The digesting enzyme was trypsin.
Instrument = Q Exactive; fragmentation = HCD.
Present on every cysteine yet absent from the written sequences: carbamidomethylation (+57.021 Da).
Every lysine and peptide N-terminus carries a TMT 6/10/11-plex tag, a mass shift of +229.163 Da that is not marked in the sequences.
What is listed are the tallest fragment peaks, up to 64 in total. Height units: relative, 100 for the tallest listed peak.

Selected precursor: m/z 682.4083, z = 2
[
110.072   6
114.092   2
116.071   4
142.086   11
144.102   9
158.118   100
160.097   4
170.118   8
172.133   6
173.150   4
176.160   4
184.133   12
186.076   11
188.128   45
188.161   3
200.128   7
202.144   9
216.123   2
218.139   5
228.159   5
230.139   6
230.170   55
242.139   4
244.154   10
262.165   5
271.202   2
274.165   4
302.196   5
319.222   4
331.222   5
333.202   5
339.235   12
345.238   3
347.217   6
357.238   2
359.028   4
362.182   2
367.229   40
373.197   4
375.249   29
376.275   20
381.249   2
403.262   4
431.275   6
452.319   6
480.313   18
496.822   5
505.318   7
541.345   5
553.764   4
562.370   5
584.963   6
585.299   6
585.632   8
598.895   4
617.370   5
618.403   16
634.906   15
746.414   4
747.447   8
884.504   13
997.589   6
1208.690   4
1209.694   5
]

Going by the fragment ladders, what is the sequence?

Neutral precursor mass: 1362.802 Da, from m/z 682.4083 at charge 2+.

In the y series, reading runs from the C-terminus and begins at water plus a proton (19.018):
y1 376.275: +357.257 = K(+229.16)
y2 505.318: +129.043 = E
y3 618.403: +113.085 = L/I
y4 747.447: +129.044 = E
y5 884.504: +137.057 = H
y6 997.589: +113.085 = L/I
Going from the last y ion to the whole peptide (MH+): 366.22 = H with the terminal +229.16

b ladder, read from the N-terminal end, beginning with a proton (1.007):
b1 367.229: +366.222 = H with the terminal +229.16
b2 480.313: +113.084 = L/I
b3 617.370: +137.057 = H
b4 746.414: +129.044 = E
From: last b ion; to: whole peptide (MH+ - H2O); difference: 599.38 = residues not identified by this step

This spectrum was matched to HIHELEK, which has a computed mass of 1362.803 Da. Caveat: nothing in these steps tells L from I.

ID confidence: 99%
Peak labels: y1 = 376.275, y2 = 505.318, y3 = 618.403, y4 = 747.447, y5 = 884.504, y6 = 997.589, b1 = 367.229, b2 = 480.313, b3 = 617.370, b4 = 746.414, a1 = 339.235, a2 = 452.319, Imm-H = 110.072, intact tag = 230.170